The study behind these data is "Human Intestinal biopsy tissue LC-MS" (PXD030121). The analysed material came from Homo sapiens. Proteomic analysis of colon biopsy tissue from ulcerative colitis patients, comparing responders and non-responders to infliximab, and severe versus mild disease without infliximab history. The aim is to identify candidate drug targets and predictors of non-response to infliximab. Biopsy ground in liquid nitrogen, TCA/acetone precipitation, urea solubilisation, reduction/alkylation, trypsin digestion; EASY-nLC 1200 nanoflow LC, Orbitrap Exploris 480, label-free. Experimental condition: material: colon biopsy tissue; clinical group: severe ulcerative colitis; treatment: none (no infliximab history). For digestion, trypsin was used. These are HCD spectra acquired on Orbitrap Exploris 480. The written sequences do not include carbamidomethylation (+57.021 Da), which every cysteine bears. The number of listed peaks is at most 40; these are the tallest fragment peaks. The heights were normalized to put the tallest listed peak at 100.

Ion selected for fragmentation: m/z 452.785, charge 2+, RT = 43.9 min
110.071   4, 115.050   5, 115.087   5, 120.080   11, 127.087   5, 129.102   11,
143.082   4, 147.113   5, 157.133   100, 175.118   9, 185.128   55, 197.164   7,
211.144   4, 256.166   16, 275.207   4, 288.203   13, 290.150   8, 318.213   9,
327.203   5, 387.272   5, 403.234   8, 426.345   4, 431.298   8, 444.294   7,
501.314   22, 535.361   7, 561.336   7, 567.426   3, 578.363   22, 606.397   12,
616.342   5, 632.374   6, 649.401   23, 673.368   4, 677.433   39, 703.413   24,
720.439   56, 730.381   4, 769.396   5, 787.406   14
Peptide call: ALAAFLK[+43.0058]K [90%]
Modified residues: carbamylation on K7 | Elemental formula: C43H73N11O10 | Calculated monoisotopic mass: 903.5542 Da | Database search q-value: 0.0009 | Protein match: Small ribosomal subunit protein eS19 (RPS19, P39019) | Residues: 17-24 | Species: Homo sapiens | Order not fixed by the main ion series: A1-L2
Peak assignments:
157.133  a2
720.439  y6
185.128  b2
703.413  y6-NH3
649.401  y5
578.363  y4
256.166  b3
120.080  immonium F
129.102  y1-H2O
318.213  y2
290.150  int. AAF
403.234  int. LAAF
431.298  y3
561.336  y4-NH3
632.374  y5-NH3
115.087  int. AA-CO
327.203  b4
147.113  y1
143.082  int. AA